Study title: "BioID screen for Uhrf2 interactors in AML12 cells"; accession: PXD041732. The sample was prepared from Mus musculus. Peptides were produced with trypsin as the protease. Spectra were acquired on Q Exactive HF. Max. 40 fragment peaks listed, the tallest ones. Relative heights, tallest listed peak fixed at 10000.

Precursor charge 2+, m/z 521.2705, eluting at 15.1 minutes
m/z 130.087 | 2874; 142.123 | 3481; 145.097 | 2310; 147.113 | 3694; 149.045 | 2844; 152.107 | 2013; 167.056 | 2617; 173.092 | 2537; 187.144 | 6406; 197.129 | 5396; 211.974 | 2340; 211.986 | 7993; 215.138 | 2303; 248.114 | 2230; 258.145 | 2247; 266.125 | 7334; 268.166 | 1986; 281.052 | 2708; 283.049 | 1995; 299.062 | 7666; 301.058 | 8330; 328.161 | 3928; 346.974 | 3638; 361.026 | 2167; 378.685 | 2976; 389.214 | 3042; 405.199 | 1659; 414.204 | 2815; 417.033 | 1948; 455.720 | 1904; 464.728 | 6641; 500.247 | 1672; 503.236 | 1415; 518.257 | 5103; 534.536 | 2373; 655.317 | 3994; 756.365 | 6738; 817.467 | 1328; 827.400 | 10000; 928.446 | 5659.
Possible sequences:
* ITATHENQK [99%]
PTMs: none | Elemental formula: C43H72N14O16 | Share of listed intensity explained: 57% | Source protein: Zinc finger protein 292 (Zfp292, Q9Z2U2) | Residues: 613-621 | Species: Mus musculus | Residues whose order the peaks leave open: N7-Q8
Explained peaks:
ion	m/z
y7	827.400
y6	756.365
y8++	464.728
a2	187.144
y8	928.446
b2-H2O	197.129
y4	518.257
y5	655.317
y5++	328.161
y1	147.113
y3	389.214
y6++	378.685
y1-NH3	130.087
y7++	414.204
int. TA	173.092
int. TA-CO	145.097
b2	215.138
y2-NH3	258.145
b3-H2O	268.166
y8-H2O++	455.720
y4-H2O	500.247
y7-H2O++	405.199